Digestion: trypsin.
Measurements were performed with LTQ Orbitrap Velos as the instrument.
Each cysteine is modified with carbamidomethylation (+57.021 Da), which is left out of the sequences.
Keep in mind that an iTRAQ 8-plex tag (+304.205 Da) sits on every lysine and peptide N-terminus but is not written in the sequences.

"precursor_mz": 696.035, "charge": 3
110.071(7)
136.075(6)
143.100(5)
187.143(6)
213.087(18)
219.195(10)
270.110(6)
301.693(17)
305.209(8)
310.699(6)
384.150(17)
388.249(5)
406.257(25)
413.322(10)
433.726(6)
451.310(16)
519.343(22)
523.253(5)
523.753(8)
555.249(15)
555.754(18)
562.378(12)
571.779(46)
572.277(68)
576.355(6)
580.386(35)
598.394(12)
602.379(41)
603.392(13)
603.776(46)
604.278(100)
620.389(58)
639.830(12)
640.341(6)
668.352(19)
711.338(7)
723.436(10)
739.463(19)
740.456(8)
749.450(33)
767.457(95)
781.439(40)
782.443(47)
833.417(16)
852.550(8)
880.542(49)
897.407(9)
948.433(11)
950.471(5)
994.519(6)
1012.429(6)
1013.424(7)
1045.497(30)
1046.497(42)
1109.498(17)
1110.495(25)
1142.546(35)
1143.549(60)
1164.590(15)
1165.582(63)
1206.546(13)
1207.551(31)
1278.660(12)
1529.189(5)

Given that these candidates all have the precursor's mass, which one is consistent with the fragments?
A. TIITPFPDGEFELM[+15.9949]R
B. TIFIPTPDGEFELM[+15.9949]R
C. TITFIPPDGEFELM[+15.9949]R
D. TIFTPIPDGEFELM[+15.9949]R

Option C, TITFIPPDGEFELM[+15.9949]R. Count of matched b and y ions: 7 for A, 7 for B, 12 for C and 8 for D.

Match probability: 99%
Fragment matches: 767.457 = b_4 | 620.389 = b_3 | 880.542 = b_5 | 603.776 = y_10²⁺ | 571.779 = y_10-CH4SO²⁺ | 602.379 = b_3-H2O | 1142.546 = y_10-CH4SO | 749.450 = b_4-H2O | 1045.497 = y_9-CH4SO | 406.257 = b_1 | 519.343 = b_2 | 739.463 = a_4 | 555.754 = y_9²⁺ M+1 | 1109.498 = y_9 | 833.417 = y_7-CH4SO | 555.249 = y_9²⁺ | 1206.546 = y_10 | 948.433 = y_8-CH4SO | 897.407 = y_7 | 305.209 = whole tag | 852.550 = a_5 | 1013.424 = y_8 M+1 | 711.338 = y_5 | 270.110 = internal-PDG | 1012.429 = y_8 | 523.253 = y_13³⁺